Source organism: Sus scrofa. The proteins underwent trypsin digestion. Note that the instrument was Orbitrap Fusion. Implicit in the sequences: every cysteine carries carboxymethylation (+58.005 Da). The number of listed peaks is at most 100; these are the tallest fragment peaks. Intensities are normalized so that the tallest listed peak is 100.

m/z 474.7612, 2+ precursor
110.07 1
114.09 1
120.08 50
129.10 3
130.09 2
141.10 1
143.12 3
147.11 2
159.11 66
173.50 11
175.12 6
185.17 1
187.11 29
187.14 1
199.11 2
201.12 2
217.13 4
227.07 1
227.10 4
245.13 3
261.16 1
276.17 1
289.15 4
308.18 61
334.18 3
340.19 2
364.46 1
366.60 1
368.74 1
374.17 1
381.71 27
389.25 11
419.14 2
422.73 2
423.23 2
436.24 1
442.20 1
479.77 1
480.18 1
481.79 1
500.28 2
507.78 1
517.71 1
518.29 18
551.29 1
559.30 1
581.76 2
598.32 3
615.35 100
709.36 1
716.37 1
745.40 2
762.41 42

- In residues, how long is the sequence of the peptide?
  The peptide is 8 residues long.

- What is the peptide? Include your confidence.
  SVFPELTR, 99%

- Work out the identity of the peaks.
  175.12,y1
276.17,y2
389.25,y3
518.29,y4
615.35,y5
308.18,y5++
762.41,y6
381.71,y6++
187.11,b2
334.18,b3
500.28,y4-H2O
598.32,y5-NH3
422.73,y7-NH3++
159.11,a2
199.11,int PE-CO
217.13,int FP-CO
227.10,int PE
245.13,int FP
340.19,int PEL
374.17,int FPE
120.08,immonium F

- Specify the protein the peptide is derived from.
  Titin (A0A480SN35), residues 27258 to 27265 (shared; other genes: 18).

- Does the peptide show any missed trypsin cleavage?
  Zero.

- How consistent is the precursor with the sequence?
  We calculate m/z 474.7611, so the error is +0.2 ppm.

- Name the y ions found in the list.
  y1, y2, y3, y4, y5 and y6.